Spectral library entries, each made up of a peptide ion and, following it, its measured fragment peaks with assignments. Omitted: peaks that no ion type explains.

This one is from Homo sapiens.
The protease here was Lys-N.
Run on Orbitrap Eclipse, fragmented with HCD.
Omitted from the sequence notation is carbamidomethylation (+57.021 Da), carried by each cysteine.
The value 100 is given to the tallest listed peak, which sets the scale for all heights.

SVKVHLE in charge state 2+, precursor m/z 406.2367
130.0490	3	y1-H2O
148.0602	13	y1
159.1124	100	a2
187.1073	13	b2
223.1543	3	internal HL-CO
228.1703	2	internal VK
237.1347	11	internal VH
251.1503	11	internal HL
261.1433	14	y2
276.1683	9	b5^2
304.6725	7	y5-NH3^2
313.1870	9	y5^2
350.2159	5	internal VHL
362.7191	6	y6^2
365.2278	13	internal KVH
396.2603	7	b4-H2O
398.2020	26	y3
414.2720	5	b4
478.3138	15	internal KVHL
497.2679	11	y4
523.3318	10	a5
551.3284	33	b5
625.3651	59	y5
724.4302	3	y6
Match probability: 99%